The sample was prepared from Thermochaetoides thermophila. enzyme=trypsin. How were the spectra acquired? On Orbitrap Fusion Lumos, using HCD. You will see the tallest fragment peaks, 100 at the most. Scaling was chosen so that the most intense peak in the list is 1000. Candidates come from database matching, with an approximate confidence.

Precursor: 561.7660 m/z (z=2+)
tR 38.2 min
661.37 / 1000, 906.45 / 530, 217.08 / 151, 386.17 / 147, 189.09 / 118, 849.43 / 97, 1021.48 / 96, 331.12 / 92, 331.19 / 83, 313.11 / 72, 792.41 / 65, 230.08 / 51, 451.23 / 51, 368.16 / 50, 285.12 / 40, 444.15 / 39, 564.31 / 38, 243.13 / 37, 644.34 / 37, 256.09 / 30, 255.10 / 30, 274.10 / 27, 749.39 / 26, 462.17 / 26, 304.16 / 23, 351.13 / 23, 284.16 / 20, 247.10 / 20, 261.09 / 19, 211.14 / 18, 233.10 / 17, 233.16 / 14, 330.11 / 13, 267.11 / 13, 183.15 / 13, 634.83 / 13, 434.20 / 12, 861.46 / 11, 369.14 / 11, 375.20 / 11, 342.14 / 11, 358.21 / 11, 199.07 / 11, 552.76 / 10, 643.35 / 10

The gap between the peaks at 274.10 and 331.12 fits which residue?
Between the peaks lies a gap of 57.02, matching glycine (G), for which the residue mass is 57.02.

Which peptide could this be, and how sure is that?
TDGGMPLFER - 0.99

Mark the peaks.
internal-PL-CO 183.15, a_2 189.09, b_2-H2O 199.07, internal-PL 211.14, b_2 217.08, internal-DGG 230.08, b_3-H2O 256.09, b_3 274.10, y_2 304.16, b_4-H2O 313.11, b_4 331.12, y_5^2 331.19, internal-PLF 358.21, y_3-NH3 434.20, b_5-H2O 444.15, y_3 451.23, b_5 462.17, p-H2O^2 552.76, y_4 564.31, y_5-H2O 643.35, y_5-NH3 644.34, y_5 661.37, y_6 792.41, y_7 849.43, y_8 906.45, y_9 1021.48

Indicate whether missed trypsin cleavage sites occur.
Count: 0.

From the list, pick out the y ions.
y2, y3, y4, y5, y6, y7, y8 and y9.

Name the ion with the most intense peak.
m/z 661.37 corresponds to y_5, i.e. the last 5 residues (PLFER), charge 1+.